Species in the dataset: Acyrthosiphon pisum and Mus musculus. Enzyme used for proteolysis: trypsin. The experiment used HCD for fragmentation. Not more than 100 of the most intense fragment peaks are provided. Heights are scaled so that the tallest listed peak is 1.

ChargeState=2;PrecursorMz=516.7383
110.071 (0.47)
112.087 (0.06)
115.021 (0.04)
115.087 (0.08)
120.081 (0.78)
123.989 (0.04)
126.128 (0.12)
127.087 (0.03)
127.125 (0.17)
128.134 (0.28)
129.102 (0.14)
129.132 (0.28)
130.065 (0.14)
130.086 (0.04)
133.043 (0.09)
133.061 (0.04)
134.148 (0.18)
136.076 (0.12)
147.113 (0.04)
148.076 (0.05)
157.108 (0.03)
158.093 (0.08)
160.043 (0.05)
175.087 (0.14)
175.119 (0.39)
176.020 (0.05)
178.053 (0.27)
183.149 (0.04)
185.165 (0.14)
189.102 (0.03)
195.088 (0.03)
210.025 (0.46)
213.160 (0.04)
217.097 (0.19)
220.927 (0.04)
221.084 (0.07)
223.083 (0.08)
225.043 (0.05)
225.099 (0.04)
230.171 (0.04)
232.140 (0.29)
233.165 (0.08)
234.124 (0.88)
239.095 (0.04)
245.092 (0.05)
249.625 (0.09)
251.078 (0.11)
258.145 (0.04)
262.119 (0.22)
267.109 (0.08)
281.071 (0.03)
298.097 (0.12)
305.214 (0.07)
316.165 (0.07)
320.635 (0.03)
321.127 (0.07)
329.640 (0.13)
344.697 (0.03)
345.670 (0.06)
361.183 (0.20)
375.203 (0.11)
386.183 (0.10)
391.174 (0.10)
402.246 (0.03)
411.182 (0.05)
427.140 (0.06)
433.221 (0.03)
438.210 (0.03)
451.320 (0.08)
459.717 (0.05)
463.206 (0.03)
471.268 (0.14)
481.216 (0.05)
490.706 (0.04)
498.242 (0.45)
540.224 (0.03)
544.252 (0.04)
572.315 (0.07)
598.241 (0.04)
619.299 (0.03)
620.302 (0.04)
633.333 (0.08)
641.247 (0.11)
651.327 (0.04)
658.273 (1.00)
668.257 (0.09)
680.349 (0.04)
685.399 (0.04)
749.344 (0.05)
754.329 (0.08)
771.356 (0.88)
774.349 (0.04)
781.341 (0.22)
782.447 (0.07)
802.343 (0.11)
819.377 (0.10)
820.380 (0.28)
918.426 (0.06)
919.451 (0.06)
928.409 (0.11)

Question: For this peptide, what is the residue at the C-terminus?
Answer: Arginine, i.e. R.

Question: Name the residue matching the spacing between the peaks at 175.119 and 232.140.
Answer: The difference is 57.021, which corresponds to glycine (G), residue mass 57.021.

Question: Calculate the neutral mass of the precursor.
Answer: Applying (m/z − 1.00728) × 2 yields 1031.462 Da.

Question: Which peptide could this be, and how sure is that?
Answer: {"NFLC[+57.0215]HEGR": "99%"}

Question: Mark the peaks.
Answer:
110.071	imm. H
112.087	imm. R-NH3
120.081	imm. F
133.043	imm. C(cam)
157.108	y1-H2O+
158.093	y1-NH3+
175.119	y1+
232.140	y2+
234.124	a2+
245.092	b2-NH3+
249.625	y4++
262.119	b2+
267.109	HE internal
298.097	C[+57.0215]H internal
320.635	y5-H2O++
321.127	y5-NH3++
329.640	y5++
361.183	y3+
375.203	b3+
386.183	y6++
411.182	LC[+57.0215]H internal
427.140	C[+57.0215]HE internal
459.717	y7++
481.216	y4-NH3+
498.242	y4+
540.224	LC[+57.0215]HE internal
641.247	y5-NH3+
658.273	y5+
754.329	y6-NH3+
771.356	y6+
918.426	y7+

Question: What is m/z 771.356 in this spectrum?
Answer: Assignment for m/z 771.356: y6+, i.e. the last 6 residues (LCHEGR), charge 1+.